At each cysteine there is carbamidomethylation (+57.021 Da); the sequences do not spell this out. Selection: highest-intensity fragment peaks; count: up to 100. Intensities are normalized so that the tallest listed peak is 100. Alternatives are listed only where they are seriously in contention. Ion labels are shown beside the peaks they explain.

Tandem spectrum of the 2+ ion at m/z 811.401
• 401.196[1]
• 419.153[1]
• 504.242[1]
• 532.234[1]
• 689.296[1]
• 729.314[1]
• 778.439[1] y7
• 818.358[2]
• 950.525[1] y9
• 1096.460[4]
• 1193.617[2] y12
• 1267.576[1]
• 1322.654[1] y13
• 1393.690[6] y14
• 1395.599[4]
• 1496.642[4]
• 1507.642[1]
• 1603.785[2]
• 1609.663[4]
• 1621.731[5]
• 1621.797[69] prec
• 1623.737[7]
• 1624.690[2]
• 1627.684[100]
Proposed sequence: VEAEN(deam)GATAGKFDLAK
P(correct): 0.80
Close rivals: another sequence or form, 0.20
Precursor neutral mass: 1620.787 Da

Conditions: enzyme=trypsin.